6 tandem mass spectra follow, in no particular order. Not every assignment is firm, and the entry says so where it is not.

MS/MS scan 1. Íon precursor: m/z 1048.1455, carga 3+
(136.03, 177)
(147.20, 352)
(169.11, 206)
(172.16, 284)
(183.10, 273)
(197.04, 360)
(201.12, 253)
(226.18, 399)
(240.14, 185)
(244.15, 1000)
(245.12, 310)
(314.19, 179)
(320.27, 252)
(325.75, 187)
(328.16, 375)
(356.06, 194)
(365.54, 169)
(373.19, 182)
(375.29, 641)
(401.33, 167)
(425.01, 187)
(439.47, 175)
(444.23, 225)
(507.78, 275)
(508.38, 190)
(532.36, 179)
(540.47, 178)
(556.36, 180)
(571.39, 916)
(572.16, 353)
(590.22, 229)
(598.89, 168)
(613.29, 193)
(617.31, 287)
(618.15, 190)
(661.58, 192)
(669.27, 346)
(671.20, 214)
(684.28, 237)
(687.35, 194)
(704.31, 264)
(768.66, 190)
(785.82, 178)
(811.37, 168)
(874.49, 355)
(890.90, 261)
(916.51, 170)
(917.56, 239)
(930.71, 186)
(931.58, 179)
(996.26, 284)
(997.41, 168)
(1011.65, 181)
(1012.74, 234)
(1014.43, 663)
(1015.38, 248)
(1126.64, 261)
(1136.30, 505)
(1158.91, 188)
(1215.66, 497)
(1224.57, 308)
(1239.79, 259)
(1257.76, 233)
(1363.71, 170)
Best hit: NGATGPHS[Phospho]PDPLLDEQAFGDLMDLPVMPK
Conf.: tentative
Other candidates: NGAT[Phospho]GPHSPDPLLDEQAFGDLMDLPVMPK (speculative)
Taxon: Rattus norvegicus
Peaks accounted for (top candidate):
- 147.20: y1
- 244.15: y2
- 375.29: y3
- 571.39: y5
- 1215.66: y11
- 172.16: b2
- 1014.43: b10
- 556.36: b11^2
- 1224.57: b12
- 669.27: b13^2
- 890.90: b17^2
- 617.31: b7-18
- 704.31: b8-98
- 916.51: b10-98
- 1126.64: b12-98
- 226.18: y2-18 or b3-17
- 401.33: b5 or b9-98^2
- 1015.38: b10 isotope

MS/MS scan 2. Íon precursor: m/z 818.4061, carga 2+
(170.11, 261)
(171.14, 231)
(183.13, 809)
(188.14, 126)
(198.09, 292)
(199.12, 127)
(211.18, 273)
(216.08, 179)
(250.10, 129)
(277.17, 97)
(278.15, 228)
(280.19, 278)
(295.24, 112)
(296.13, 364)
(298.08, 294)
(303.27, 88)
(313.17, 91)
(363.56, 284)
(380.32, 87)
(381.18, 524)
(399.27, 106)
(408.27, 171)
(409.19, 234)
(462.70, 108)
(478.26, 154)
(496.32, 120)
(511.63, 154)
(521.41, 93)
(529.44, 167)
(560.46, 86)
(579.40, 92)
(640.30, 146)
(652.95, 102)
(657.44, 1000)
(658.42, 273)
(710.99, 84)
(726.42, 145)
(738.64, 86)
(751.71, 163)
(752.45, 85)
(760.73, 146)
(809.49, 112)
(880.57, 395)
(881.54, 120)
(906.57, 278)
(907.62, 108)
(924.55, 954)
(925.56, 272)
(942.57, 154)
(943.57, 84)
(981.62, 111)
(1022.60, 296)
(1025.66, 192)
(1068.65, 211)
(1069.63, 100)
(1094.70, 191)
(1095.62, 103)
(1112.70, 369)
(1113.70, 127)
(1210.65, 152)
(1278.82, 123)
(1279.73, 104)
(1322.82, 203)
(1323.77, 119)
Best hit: QSPISTPTS[Phospho]PGSLRK
Conf.: good
Other candidates: QSPISTPT[Phospho]SPGSLRK (speculative)
Mods: phosphorylation on S9 | Monoisotopic mass: 1634.8029 Da | Precursor error: -3.2 ppm | Intensity explained: 44% | Backbone bonds with an ion: 7 of 14 | Taxon: Rattus norvegicus
Peaks accounted for (top candidate):
- 303.27: y2
- 560.46: y5
- 657.44: y6
- 1022.60: y9
- 1210.65: y11
- 710.99: y13^2
- 216.08: b2
- 313.17: b3
- 399.27: y3-17
- 726.42: y7-98
- 924.55: y9-98
- 1025.66: y10-98
- 1112.70: y11-98
- 1322.82: y13-98
- 198.09: b2-18
- 295.24: b3-18
- 296.13: b3-17
- 408.27: b4-18
- 409.19: b4-17
- 496.32: b5-17
- 188.14: a2
- 809.49: precursor-18^2
- 658.42: y6 isotope
- 1113.70: y11-98 isotope

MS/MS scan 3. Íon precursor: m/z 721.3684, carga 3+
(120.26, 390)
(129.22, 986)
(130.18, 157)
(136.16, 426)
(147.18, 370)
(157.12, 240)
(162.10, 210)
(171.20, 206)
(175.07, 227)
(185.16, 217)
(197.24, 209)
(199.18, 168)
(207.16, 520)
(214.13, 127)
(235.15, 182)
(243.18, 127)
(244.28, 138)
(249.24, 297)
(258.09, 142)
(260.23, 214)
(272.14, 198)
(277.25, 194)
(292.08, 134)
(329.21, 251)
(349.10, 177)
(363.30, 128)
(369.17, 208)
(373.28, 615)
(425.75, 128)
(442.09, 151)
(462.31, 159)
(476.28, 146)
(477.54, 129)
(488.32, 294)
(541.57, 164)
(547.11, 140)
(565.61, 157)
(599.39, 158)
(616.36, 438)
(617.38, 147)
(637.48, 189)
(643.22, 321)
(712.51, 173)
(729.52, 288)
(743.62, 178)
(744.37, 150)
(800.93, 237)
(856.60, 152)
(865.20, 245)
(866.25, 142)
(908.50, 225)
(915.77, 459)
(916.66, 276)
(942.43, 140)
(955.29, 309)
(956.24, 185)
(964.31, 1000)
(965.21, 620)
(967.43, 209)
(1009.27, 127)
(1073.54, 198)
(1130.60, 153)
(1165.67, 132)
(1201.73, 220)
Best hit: FSPTQDRPESSTVLKDTPR via the M+1 peak
Conf.: firm
Mods: none | Monoisotopic mass: 2160.0811 Da | Intensity explained: 38% | Backbone bonds with an ion: 11 of 18 | Taxon: Rattus norvegicus
Peaks accounted for:
- 175.07: y1
- 272.14: y2
- 373.28: y3
- 488.32: y4
- 616.36: y5
- 729.52: y6
- 743.62: y13^2
- 800.93: y14^2
- 865.20: y15^2
- 915.77: y16^2
- 964.31: y17^2
- 643.22: y17^3
- 235.15: b2
- 157.12: y1-18
- 599.39: y5-17
- 207.16: a2
- 120.26: immonium F
- 617.38: y5 isotope

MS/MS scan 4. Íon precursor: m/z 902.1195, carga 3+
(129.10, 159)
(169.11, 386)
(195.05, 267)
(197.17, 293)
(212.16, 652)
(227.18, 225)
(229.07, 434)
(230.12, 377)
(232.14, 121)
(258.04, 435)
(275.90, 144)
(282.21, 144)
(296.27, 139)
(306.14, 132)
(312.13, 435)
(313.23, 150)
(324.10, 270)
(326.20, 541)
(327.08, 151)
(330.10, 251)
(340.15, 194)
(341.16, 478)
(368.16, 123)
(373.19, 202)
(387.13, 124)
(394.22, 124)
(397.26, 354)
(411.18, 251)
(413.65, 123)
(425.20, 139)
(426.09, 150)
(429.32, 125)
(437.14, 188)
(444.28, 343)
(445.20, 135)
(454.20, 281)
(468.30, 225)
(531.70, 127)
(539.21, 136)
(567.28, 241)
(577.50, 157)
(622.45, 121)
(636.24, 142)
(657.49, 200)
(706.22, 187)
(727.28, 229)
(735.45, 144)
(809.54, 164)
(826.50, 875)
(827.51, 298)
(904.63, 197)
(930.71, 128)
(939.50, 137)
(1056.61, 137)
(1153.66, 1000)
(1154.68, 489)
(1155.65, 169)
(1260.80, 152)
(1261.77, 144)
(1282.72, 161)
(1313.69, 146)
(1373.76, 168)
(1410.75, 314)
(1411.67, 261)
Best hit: NPELLC[Carbamidomethyl]VPVEAAPC[Carbamidomethyl]PTEPERPLSK via the M+1 peak
Conf.: firm
Mods: carbamidomethylation on C6 and carbamidomethylation on C14 | Monoisotopic mass: 2702.3408 Da | Intensity explained: 48% | Backbone bonds with an ion: 11 of 23
Peaks accounted for:
- 444.28: y4
- 826.50: y7
- 1056.61: y9
- 1153.66: y10
- 577.50: y10^2
- 1313.69: y11
- 657.49: y11^2
- 1410.75: y12
- 706.22: y12^2
- 212.16: b2
- 341.16: b3
- 454.20: b4
- 567.28: b5
- 727.28: b6
- 129.10: y1-18
- 195.05: b2-17
- 324.10: b3-17
- 437.14: b4-17
- 930.71: y17-18^2 or b17-18^2
- 939.50: y17^2 or b17^2
- 445.20: y4 isotope
- 827.51: y7 isotope
- 1154.68: y10 isotope
- 1411.67: y12 isotope

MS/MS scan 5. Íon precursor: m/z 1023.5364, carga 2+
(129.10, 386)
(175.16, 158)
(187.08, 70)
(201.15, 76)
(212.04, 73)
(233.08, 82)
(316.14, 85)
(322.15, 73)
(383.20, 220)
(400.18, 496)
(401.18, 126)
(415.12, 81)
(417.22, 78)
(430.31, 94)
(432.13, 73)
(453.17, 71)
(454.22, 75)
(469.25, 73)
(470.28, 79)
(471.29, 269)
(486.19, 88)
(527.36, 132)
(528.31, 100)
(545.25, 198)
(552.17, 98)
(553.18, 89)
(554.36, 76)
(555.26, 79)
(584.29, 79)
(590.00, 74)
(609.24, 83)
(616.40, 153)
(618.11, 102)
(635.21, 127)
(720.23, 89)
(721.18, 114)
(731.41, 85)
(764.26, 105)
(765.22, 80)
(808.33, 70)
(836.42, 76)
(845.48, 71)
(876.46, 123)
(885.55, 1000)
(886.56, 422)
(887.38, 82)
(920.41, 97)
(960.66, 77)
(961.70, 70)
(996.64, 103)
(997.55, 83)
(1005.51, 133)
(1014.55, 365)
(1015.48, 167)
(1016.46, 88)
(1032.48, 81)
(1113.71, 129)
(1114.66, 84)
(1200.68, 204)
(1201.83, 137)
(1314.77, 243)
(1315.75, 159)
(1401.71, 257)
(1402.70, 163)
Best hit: KTSLDVSNSVEPGFLAPGAR via the M+1 peak
Conf.: good
Mods: none | Monoisotopic mass: 2044.0589 Da | Intensity explained: 62% | Backbone bonds with an ion: 11 of 19
Peaks accounted for:
- 175.16: y1
- 400.18: y4
- 471.29: y5
- 584.29: y6
- 885.55: y9
- 1014.55: y10
- 1113.71: y11
- 1200.68: y12
- 1401.71: y14
- 808.33: y16^2
- 430.31: b4
- 545.25: b5
- 845.48: b8
- 383.20: y4-17
- 453.17: y5-18
- 454.22: y5-17
- 996.64: y10-18
- 212.04: b2-18
- 527.36: b5-18
- 616.40: a6
- 731.41: b7 or y7
- 1314.77: y13 or b13
- 401.18: y4 isotope
- 886.56: y9 isotope
- 1015.48: y10 isotope
- 1114.66: y11 isotope
- 1201.83: y12 isotope
- 1402.70: y14 isotope

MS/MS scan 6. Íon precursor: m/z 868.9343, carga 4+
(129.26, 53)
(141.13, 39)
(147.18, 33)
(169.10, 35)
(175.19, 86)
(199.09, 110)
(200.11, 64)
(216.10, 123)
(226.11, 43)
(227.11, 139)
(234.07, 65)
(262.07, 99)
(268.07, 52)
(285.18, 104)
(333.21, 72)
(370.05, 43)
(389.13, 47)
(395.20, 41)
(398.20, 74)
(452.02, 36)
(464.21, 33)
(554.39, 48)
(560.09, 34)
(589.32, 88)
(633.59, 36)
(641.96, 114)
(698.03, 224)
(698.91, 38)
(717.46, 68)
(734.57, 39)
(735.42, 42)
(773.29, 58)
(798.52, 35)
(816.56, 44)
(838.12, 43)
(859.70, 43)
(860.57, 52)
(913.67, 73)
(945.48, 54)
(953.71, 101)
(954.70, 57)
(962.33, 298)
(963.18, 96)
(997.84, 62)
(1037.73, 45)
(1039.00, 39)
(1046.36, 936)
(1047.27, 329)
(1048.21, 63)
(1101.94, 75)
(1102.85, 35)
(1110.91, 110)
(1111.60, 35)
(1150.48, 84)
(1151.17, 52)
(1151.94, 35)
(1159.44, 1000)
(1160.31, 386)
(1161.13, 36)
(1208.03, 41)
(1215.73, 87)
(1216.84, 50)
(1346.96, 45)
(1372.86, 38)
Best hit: SQS[Phospho]LTNAFNLPEPAPPRPSLSQDEVKAETIR
Conf.: tentative
Other candidates: SQSLT[Phospho]NAFNLPEPAPPRPSLSQDEVKAETIR (tentative)
Taxon: Rattus norvegicus
Peaks accounted for (top candidate):
- 175.19: y1
- 389.13: y3
- 589.32: y5
- 717.46: y6
- 816.56: y7
- 913.67: y16^2
- 641.96: y17^3
- 997.84: y18^2
- 1046.36: y19^2
- 698.03: y19^3
- 1110.91: y20^2
- 1159.44: y21^2
- 216.10: b2
- 798.52: y7-18
- 199.09: b2-17
- 285.18: b3-98
- 398.20: b4-98
- 962.33: y17^2 or b26^3
- 1150.48: y21-18^2 or y21-17^2
- 1215.73: y22^2 or b23-98^2

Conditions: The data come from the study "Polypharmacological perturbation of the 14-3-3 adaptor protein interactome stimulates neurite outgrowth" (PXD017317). Organism: Rattus norvegicus. Proteins were cut into peptides with trypsin. MS instrument: Orbitrap Fusion. The fragment scans are low resolution (about ±0.5 m/z).